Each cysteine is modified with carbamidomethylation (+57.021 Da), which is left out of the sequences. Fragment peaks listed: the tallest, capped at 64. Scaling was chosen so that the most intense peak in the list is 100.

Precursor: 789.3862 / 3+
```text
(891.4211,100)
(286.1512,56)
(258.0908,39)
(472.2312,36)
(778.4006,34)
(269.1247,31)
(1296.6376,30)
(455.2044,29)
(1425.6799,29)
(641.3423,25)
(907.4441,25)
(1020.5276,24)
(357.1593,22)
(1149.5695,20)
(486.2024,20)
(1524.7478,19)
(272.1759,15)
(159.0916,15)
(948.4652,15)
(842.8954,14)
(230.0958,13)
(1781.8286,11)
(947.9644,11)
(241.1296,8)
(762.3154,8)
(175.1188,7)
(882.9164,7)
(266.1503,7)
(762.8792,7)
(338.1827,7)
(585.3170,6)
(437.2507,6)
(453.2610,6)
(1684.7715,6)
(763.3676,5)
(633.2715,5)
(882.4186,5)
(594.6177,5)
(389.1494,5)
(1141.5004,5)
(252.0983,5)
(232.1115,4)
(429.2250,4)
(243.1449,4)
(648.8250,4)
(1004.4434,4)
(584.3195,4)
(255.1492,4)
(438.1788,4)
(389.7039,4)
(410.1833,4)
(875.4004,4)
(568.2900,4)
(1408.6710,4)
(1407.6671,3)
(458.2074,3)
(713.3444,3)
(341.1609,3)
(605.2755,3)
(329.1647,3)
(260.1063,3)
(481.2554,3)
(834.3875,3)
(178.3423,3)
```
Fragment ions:
y1 175.1188
y2 338.1827
y3 437.2507
y4 584.3195
y5 641.3423
y6 778.4006
y6(2+) 389.7039
y7 907.4441
y8 1020.5276
y9 1149.5695
y10 1296.6376
y10(2+) 648.8250
y11 1425.6799
y11(2+) 713.3444
y12 1524.7478
y12(2+) 762.8792
y13 1684.7715
y13(2+) 842.8954
y14 1781.8286
y14(2+) 891.4211
y15(2+) 947.9644
b2 286.1512
b3 472.2312
b4 585.3170
y11-H2O 1407.6671
y13-NH3(2+) 834.3875
y14-H2O(2+) 882.4186
b2-NH3 269.1247
b3-NH3 455.2044
b4-NH3 568.2900
b14-H2O(2+) 882.9164
int. PC-CO 230.0958
int. CV-CO 232.1115
int. PC 258.0908
int. CV 260.1063
int. PCV 357.1593
int. CVE 389.1494
int. PCVE 486.2024
int. PCVEF 633.2715
int. PCVEFE 762.3154
imm. W 159.0916
y15(2+) iso1 948.4652
y11-H2O iso1 1408.6710
Proposed peptides:
* NK[Carbamyl]WIPCVEFELEHGFVYR: 0.85
* [Carbamyl]-NKWIPCVEFELEHGFVYR: 0.05
Positional isomers that this scan does not fully resolve.
PTMs: carbamylation on K2; Molecular formula: C110H156N28O29S; Intensity explained: 88%; Precursor neutral mass: 2365.137 Da

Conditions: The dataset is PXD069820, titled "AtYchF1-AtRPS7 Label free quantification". Taxonomy: Arabidopsis thaliana. Conditions of this sample: material: whole seedlings; time: 11 days old. enzyme=trypsin. MS instrument: Orbitrap Fusion Lumos | fragmentation: HCD.